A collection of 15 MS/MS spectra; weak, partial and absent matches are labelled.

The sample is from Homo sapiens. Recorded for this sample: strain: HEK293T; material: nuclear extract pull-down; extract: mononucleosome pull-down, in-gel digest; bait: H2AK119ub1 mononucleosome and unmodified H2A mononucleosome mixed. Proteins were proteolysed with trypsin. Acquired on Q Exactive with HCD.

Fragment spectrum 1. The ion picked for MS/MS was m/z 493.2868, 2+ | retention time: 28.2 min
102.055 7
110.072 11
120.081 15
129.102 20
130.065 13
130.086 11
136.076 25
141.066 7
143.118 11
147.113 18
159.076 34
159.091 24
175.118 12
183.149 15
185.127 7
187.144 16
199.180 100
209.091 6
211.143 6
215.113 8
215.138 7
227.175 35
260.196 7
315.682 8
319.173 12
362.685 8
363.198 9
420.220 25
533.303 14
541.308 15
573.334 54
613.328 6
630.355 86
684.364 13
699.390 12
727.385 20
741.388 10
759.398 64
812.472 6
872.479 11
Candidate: no reliable match

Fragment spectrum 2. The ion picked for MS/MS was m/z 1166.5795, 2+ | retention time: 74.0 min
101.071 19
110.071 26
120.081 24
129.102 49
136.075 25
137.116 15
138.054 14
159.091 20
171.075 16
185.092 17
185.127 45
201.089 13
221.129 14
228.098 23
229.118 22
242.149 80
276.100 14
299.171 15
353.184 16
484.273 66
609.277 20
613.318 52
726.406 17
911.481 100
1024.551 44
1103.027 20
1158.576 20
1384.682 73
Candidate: GSTVNTM[+15.9949]QISC[+57.0215]LLGQIELEGR[+10.0083], 0.90
Calculated monoisotopic mass: 2331.1438 Da
Cleavages seen: 7 of 20
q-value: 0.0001
Organism: Homo sapiens
Order not shown by the fragments: G1-L12, G14-Q15, L18-E19
Peak assignments: 101.07 (imm. Q); 185.13 (y1); 228.10 (b3-H2O); 242.15 (y2); 276.10 (M[+15.9949]Q internal); 299.17 (LGQ internal); 353.18 (y3-H2O); 484.27 (y4); 613.32 (y5); 726.41 (y6); 911.48 (y8); 1024.55 (y9)

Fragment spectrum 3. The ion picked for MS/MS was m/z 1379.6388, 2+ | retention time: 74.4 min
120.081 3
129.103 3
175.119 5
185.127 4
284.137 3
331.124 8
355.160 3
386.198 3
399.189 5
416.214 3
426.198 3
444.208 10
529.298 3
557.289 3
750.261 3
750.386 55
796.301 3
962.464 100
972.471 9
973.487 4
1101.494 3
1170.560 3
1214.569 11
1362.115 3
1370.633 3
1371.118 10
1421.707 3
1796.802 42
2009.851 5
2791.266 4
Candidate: ASGDLIPWTVSEQFQDPDFGGLSGGR with a sodium ion in place of a proton (+21.982 Da); the site is not settled, 0.40
Peak assignments: 120.08 (imm. F); 175.12 (y1); 284.14 (PW internal); 331.12 (b4); 416.21 (a5); 426.20 (b5-H2O); 444.21 (b5); 529.30 (a6); 557.29 (b6); 750.39 (y8); 962.46 (y10); 1101.49 (y20++); 1214.57 (y22++); 1370.63 (prec-H2O++); 1371.12 (prec-NH3++); 1796.80 (b16)

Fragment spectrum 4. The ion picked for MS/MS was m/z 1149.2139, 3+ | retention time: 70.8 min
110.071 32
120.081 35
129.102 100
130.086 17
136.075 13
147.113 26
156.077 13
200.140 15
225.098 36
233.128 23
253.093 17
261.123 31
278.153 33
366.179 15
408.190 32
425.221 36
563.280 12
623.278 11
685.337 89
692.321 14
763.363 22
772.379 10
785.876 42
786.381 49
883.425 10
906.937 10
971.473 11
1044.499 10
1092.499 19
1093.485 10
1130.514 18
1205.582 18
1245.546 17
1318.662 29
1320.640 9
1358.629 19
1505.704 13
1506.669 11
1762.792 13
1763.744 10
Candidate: KASFEEASNQLIN[+0.9840]HIEQFLDTNETPYFMK, 0.95
Calculated monoisotopic mass: 3444.6184 Da
Cleavages seen: 19 of 28
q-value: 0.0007
Organism: Homo sapiens
Order not shown by the fragments: K1-A2, S3-E5, S8-Q10, N13-H14, T21-E23, P25-Y26
Peak assignments: 110.07 (imm. H); 120.08 (imm. F); 129.10 (y1-H2O); 130.09 (y1-NH3); 136.08 (imm. Y); 147.11 (y1); 200.14 (b2); 225.10 (N[+0.9840]H-CO internal); 253.09 (N[+0.9840]H internal); 261.12 (y2-NH3); 278.15 (y2); 366.18 (IN[+0.9840]H internal); 408.19 (y3-NH3); 425.22 (y3); 563.28 (b5); 623.28 (y10++); 685.34 (y5); 692.32 (b6); 763.36 (b7); 785.88 (b14++); 786.38 (y6); 906.94 (b16++); 1044.50 (b18++); 1092.50 (b10); 1130.51 (y9); 1205.58 (b11); 1245.55 (y10); 1318.66 (b12); 1358.63 (y11); 1505.70 (y12); 1762.79 (y14)

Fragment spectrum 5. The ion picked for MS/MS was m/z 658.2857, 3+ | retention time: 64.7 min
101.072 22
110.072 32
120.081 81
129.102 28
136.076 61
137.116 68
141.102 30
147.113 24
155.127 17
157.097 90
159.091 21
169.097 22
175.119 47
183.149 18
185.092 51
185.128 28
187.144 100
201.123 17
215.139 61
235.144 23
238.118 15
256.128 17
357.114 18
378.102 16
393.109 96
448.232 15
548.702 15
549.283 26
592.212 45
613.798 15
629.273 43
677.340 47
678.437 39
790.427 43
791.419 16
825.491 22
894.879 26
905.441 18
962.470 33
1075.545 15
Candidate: SPAESC[+57.0215]DLLGDIQTC[+57.0215]IR with a calcium ion in place of two protons (+37.947 Da) (unlocalised), 0.90
Organism: Homo sapiens
Peak assignments: 101.07 (imm. Q); 157.10 (a2); 175.12 (y1); 185.09 (b2); 238.12 (b3-H2O); 256.13 (b3); 448.23 (y3); 549.28 (y4); 629.27 (y16+++); 677.34 (y5); 790.43 (y6); 894.88 (y15++); 905.44 (y7); 962.47 (y8); 1075.55 (y9)

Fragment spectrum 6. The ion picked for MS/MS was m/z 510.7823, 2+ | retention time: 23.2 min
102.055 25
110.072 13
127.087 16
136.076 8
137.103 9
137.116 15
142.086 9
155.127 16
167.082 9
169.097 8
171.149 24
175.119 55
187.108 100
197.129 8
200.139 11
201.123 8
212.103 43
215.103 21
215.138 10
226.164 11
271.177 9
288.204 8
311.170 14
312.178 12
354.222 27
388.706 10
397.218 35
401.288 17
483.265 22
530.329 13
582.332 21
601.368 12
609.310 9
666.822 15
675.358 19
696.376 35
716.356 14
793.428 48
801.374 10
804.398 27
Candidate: GGIPNVEGAAK[+8.0142], 0.99
Calculated monoisotopic mass: 1019.5491 Da
Cleavages seen: 7 of 10
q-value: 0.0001
Organism: Homo sapiens
Order not shown by the fragments: G1-I3, G8-A9
Peak assignments: 102.06 (imm. E); 137.12 (y1-H2O); 155.13 (y1); 200.14 (a3); 226.16 (y2); 311.17 (PNV internal); 354.22 (y4); 388.71 (y8-NH3++); 397.22 (y8++); 483.27 (y5); 582.33 (y6); 696.38 (y7); 793.43 (y8)

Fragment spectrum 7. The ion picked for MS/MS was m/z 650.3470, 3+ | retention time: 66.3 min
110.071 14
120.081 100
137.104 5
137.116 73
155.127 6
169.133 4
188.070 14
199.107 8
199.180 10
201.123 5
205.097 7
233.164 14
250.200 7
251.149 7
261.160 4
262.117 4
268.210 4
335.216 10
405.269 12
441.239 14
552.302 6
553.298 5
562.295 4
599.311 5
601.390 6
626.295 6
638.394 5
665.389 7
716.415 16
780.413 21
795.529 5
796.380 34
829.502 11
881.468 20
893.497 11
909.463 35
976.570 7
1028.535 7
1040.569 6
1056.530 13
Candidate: AGDLR[+10.0083]DTGIFLDLM[+15.9949]HLK[+8.0142], 0.99
Calculated monoisotopic mass: 1948.0207 Da
Cleavages seen: 9 of 16
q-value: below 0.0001
Organism: Homo sapiens
Order not shown by the fragments: A1-G8
Peak assignments: 110.07 (imm. H); 120.08 (imm. F); 137.12 (y1-H2O); 155.13 (y1); 233.16 (IF-CO internal); 250.20 (y2-H2O); 251.15 (HL internal); 261.16 (IF internal); 268.21 (y2); 405.27 (y3); 552.30 (y4); 601.39 (y5-CH4SO); 665.39 (y5); 716.42 (y6-CH4SO); 780.41 (y6); 796.38 (b8); 829.50 (y7-CH4SO); 881.47 (a9); 893.50 (y7); 909.46 (b9); 976.57 (y8-CH4SO); 1028.54 (a10); 1040.57 (y8); 1056.53 (b10)

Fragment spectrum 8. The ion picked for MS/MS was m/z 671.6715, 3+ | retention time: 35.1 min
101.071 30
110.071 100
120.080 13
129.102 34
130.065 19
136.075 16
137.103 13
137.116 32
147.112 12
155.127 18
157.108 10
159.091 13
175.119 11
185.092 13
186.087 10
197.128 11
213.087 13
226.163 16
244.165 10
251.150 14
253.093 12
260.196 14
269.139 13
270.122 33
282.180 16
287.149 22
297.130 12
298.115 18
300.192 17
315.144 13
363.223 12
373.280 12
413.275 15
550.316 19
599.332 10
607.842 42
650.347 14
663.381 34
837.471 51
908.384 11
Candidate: QWQSPSPDLHPTIYHAK[+8.0142], 0.85
Calculated monoisotopic mass: 2011.9996 Da
Cleavages seen: 6 of 16
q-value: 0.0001
Organism: Homo sapiens
Order not shown by the fragments: Q1-W2, Q3-S6, P7-H10, P11-Y14
Peak assignments: 101.07 (a1); 110.07 (imm. H); 136.08 (imm. Y); 137.12 (y1-H2O); 155.13 (y1); 159.09 (imm. W); 185.09 (SP internal); 213.09 (PD internal); 226.16 (y2); 251.15 (LH internal); 287.15 (a2); 297.13 (b2-H2O); 298.12 (b2-NH3); 315.14 (b2); 363.22 (y3); 650.35 (y11++); 837.47 (y7); 908.38 (b8-H2O)

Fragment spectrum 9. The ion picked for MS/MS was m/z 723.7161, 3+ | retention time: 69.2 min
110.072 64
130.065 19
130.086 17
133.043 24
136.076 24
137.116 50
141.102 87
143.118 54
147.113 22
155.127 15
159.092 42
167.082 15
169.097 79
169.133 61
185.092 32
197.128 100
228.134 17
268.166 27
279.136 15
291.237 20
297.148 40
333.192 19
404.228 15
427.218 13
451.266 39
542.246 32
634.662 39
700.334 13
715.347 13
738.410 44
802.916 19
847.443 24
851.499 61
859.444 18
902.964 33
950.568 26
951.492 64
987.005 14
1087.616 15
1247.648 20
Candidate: VPAPSIEDIC[+57.0215]HVLSTVC[+57.0215]K[+8.0142]K[+8.0142], 0.99
Calculated monoisotopic mass: 2168.1304 Da
Cleavages seen: 13 of 18
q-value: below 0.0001
Organism: Homo sapiens
Order not shown by the fragments: V1-P2, E7-I9, S14-V16
Peak assignments: 110.07 (imm. H); 133.04 (imm. C(cam)); 137.12 (y1-H2O); 141.10 (PA-CO internal); 155.13 (y1); 167.08 (PS-H2O internal); 169.10 (PA internal); 169.13 (a2); 185.09 (PS internal); 197.13 (b2); 268.17 (b3); 291.24 (y2); 297.15 (C[+57.0215]K[+8.0142] internal); 427.22 (PSIE internal); 451.27 (y3); 542.25 (PSIED internal); 634.66 (y16+++); 738.41 (y6); 802.92 (y13++); 851.50 (y7); 859.44 (y14++); 902.96 (y15++); 950.57 (y8); 951.49 (y16++); 987.01 (y17++); 1087.62 (y9); 1247.65 (y10)

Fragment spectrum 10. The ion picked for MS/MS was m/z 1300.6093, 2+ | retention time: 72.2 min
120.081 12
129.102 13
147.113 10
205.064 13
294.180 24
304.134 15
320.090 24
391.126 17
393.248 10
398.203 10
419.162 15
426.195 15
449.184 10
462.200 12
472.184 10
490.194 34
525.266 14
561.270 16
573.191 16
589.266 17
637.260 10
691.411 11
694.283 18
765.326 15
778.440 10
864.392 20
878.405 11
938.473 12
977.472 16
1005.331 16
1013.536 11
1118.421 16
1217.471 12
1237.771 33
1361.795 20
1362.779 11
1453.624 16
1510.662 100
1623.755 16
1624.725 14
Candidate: VADGM[+15.9949]VFGALLPC[+57.0215]EE[+57.0215]C[+57.0215]SGQLVFK, 0.40; alternatively VADGM[+15.9949]VFGALLPC[+57.0215]E[+57.0215]EC[+57.0215]SGQLVFK, 0.35
Localization is not certain.
Peak assignments for the leading candidate: 120.08 (imm. F); 129.10 (y1-H2O); 147.11 (y1); 205.06 (GM[+15.9949] internal); 294.18 (y2); 304.13 (GM[+15.9949]V internal); 320.09 (DGM[+15.9949] internal); 391.13 (ADGM[+15.9949] internal); 393.25 (y3); 426.20 (b5-CH4SO); 462.20 (a5); 472.18 (b5-H2O); 490.19 (b5); 525.27 (b6-CH4SO); 561.27 (a6); 573.19 (PC[+57.0215]EE[+57.0215] internal); 589.27 (b6); 691.41 (y6); 778.44 (y7); 864.39 (b9); 938.47 (y8); 977.47 (b10); 1510.66 (y12); 1623.76 (y13)

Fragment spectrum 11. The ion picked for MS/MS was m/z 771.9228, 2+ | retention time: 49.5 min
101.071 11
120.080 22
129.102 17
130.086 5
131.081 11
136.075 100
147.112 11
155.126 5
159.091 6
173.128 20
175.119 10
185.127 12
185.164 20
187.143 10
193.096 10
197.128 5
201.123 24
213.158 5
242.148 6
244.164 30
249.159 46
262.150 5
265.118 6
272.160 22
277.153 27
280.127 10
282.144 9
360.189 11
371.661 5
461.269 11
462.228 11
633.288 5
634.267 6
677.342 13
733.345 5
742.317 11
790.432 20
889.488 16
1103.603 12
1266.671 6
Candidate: YLYTLVITDKE[+57.0215]K, 0.45; alternatively YLYTLVITDK[+57.0215]EK, 0.25
Localization is not certain.
Peak assignments for the leading candidate: 129.10 (y1-H2O); 130.09 (y1-NH3); 136.08 (imm. Y); 147.11 (y1); 185.16 (LV-CO internal); 213.16 (LV internal); 249.16 (a2); 265.12 (YT internal); 277.15 (b2); 461.27 (y3); 677.34 (y5); 790.43 (y6); 889.49 (y7); 1266.67 (y10)

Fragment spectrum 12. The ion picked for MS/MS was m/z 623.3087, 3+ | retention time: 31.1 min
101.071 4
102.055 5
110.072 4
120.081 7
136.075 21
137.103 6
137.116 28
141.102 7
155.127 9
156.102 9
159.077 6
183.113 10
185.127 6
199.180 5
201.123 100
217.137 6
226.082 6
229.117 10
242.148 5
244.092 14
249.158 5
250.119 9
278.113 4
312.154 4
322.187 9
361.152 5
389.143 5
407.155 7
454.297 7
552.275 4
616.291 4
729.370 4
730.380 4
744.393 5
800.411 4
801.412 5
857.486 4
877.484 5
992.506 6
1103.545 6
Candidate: DIENYIQDGK[+8.0142]DDYK[+8.0142]K[+8.0142], 0.75
Peak assignments: 101.07 (imm. Q); 102.06 (imm. E); 136.08 (imm. Y); 137.12 (y1-H2O); 155.13 (y1); 201.12 (a2); 226.08 (EN-H2O internal); 229.12 (b2); 242.15 (IQ internal); 244.09 (EN internal); 250.12 (NY-CO internal); 278.11 (NY internal); 389.14 (ENY-H2O internal); 407.16 (ENY internal); 454.30 (y3); 552.28 (y9-NH3++); 877.48 (y7); 992.51 (y8); 1103.55 (y9-NH3)

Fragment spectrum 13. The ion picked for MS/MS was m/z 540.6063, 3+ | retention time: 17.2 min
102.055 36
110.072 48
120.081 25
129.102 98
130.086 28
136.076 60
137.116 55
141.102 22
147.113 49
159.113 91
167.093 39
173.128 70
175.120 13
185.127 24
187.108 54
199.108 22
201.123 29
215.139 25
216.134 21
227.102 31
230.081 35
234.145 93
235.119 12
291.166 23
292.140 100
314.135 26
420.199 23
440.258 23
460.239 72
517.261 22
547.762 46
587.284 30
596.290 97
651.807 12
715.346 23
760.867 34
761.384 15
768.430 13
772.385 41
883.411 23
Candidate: VSLEPH[+57.0215]QGPGTPESK, 0.75
Peak assignments: 102.06 (imm. E); 110.07 (imm. H); 129.10 (y1-H2O); 130.09 (y1-NH3); 147.11 (y1); 159.11 (a2); 173.13 (SL-CO internal); 187.11 (b2); 199.11 (TP internal); 201.12 (SL internal); 216.13 (y2-H2O); 227.10 (EP internal); 234.15 (y2); 292.14 (PH[+57.0215] internal); 314.14 (PES internal); 420.20 (PH[+57.0215]Q internal); 460.24 (y4); 547.76 (y10++); 587.28 (y11-H2O++); 596.29 (y11++); 651.81 (y12-H2O++); 760.87 (y14++); 772.39 (y8); 883.41 (y9-NH3)

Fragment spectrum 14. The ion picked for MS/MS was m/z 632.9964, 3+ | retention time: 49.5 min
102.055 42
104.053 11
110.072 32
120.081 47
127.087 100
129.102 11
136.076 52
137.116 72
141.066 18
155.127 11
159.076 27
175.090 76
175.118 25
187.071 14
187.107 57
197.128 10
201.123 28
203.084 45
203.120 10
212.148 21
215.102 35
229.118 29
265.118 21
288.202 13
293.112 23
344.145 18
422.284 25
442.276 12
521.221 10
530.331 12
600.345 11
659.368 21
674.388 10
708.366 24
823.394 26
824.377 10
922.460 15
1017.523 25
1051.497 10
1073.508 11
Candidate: AMVEYEIDLQK[+8.0142]M[+15.9949]PLGK[+8.0142], 0.65
Peak assignments: 102.06 (imm. E); 104.05 (imm. M); 136.08 (imm. Y); 137.12 (y1-H2O); 155.13 (y1); 175.09 (a2); 203.08 (b2); 212.15 (y2); 422.28 (y4); 521.22 (VEYE internal)

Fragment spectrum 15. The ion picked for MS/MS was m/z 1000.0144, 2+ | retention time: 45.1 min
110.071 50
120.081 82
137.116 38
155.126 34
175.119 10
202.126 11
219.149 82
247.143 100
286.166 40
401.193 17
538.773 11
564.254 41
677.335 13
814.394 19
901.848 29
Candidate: FVVTGSK[+8.0142]DETIHIYDMK[+8.0142], 0.90
Calculated monoisotopic mass: 1998.0103 Da
Cleavages seen: 7 of 16
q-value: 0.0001
Organism: Homo sapiens
Order not shown by the fragments: F1-V2, V3-I11
Peak assignments: 110.07 (imm. H); 120.08 (imm. F); 137.12 (y1-H2O); 155.13 (y1); 219.15 (a2); 247.14 (b2); 286.17 (y2); 401.19 (y3); 564.25 (y4); 677.34 (y5); 814.39 (y6)